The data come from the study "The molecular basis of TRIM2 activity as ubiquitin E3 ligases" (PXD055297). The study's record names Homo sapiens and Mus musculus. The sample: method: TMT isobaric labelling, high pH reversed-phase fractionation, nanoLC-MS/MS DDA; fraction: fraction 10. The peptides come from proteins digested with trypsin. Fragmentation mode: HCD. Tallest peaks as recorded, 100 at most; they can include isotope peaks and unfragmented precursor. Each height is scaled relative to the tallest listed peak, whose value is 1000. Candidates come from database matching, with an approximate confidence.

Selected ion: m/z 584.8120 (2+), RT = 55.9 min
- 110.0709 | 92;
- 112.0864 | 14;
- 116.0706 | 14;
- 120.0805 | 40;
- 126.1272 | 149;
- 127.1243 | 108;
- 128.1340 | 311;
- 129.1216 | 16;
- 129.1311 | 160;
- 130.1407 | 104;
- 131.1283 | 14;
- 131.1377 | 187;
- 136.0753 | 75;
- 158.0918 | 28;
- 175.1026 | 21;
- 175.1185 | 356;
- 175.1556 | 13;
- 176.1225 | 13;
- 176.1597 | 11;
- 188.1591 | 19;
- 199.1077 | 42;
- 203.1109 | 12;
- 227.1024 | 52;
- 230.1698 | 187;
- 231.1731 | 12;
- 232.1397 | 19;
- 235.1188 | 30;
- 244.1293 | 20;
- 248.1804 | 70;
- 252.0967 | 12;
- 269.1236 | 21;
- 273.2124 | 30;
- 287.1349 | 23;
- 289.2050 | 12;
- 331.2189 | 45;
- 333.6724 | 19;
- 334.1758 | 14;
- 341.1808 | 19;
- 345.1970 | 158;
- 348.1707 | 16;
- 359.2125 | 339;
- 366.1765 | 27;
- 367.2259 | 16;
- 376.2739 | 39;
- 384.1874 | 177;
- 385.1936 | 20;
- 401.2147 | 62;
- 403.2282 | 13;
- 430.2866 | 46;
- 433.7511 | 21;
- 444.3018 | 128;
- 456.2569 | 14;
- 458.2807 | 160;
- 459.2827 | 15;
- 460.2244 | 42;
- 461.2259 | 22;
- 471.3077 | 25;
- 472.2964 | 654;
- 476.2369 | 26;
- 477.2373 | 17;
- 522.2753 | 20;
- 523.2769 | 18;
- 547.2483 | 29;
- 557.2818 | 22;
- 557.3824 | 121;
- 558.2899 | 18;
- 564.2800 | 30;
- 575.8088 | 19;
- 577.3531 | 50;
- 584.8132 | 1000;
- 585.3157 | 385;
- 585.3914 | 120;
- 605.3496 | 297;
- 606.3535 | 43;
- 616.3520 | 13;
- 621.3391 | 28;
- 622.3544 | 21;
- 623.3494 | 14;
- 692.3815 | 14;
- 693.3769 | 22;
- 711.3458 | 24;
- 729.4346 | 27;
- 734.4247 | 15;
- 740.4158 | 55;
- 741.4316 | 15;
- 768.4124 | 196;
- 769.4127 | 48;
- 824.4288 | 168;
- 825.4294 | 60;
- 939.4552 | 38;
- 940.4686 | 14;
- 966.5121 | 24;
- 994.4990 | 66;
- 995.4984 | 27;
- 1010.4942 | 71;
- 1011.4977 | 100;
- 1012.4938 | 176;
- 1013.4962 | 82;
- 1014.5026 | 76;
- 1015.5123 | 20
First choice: (tmt)-DLFYPER [95%]
Modified residues: a TMT 6/10/11-plex tag on the N-terminus
Intensity explained: 62%
Precursor neutral mass: 1167.609 Da
Peak annotations:
- imm(R-NH3), 112.09
- imm(F), 120.08
- reporter ion, 126.13
- reporter ion, 127.12
- reporter ion, 128.13
- reporter ion, 129.13
- reporter ion, 130.14
- reporter ion, 131.14
- imm(Y), 136.08
- y1-NH3, 158.09
- y1, 175.12
- y1 iso1, 176.12
- intact tag, 230.17
- intact tag iso1, 231.17
- y2-NH3, 287.13
- b1, 345.20
- y3-NH3, 384.19
- y3-NH3 iso1, 385.19
- y3, 401.21
- a2, 430.29
- b2, 458.28
- b2 iso1, 459.28
- y4-NH3, 547.25
- y4, 564.28
- p-H2O++, 575.81
- a3, 577.35
- p++, 584.81
- p++ iso1, 585.32
- b3, 605.35
- b3 iso1, 606.35
- y5, 711.35
- a4, 740.42
- b4, 768.41
- b4 iso1, 769.41
- y6, 824.43
- y6 iso1, 825.43
- a6, 966.51
- b6, 994.50
- b6 iso1, 995.50